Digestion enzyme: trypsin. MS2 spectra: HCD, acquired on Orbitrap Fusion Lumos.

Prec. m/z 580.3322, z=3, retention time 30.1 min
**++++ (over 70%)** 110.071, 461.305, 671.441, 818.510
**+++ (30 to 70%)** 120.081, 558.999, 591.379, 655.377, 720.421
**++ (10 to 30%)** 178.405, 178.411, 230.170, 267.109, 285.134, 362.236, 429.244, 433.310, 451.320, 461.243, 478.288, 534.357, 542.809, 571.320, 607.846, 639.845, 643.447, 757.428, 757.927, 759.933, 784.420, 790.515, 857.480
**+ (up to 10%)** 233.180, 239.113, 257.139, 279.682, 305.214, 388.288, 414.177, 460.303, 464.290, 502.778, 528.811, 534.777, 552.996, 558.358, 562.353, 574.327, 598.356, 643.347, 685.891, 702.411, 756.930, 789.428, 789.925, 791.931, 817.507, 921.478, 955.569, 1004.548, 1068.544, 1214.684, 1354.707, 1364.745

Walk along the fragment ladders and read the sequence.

With a charge of 3+, the precursor at m/z 580.3322 amounts to 1737.975 Da as a neutral molecule.

y series, C-terminal end first, starting from the mass of water plus a proton (19.018):
y1 451.320: +432.302 = K(+304.21)
y2 598.356: +147.036 = M(+15.99)
y3 655.377: +57.021 = G
y4 784.420: +129.043 = E
y5 921.478: +137.058 = H
y6 1068.544: +147.066 = F
MH+ minus the last y ion: 670.44 = an unread stretch

The b series is read from the N-terminus and starts from a proton (1.007):
b1 362.236: +361.229 = G with the terminal +304.21
b2 461.305: +99.069 = V
b3 558.358: +97.053 = P
b4 671.441: +113.083 = L/I
b5 818.510: +147.069 = F
b6 955.569: +137.059 = H

The match is [TMTpro]-GVPIFHEGM[Oxidation]K[TMTpro] (calculated mass 1737.973 Da). These steps cannot tell L from I.

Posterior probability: 99%
Peak identities:
  818.51 b5
  461.31 b2
  671.44 b4
  110.07 immonium H
  591.38 y3-CH4SO
  720.42 y4-CH4SO
  559.00 parent-CH4SO+++
  120.08 immonium F
  655.38 y3
  451.32 y1
  429.24 y5-CH4SO++
  542.81 b7++
  478.29 b6++
  784.42 y4
  857.48 y5-CH4SO
  461.24 y5++
  790.52 a5
  571.32 b8++
  643.45 a4
  607.85 y8-CH4SO++
  267.11 int HE
  433.31 a2
  639.85 y8++
  362.24 b1
  534.36 y2-CH4SO
  285.13 int FH
  305.21 tag ion
  921.48 y5
  502.78 y6-CH4SO++
  257.14 int FH-CO
  534.78 y6++
  414.18 int FHE
  1214.68 y8-CH4SO
  1004.55 y6-CH4SO
  558.36 b3
  955.57 b6
  239.11 int HE-CO
  598.36 y2
  1068.54 y6
  574.33 parent-H2O+++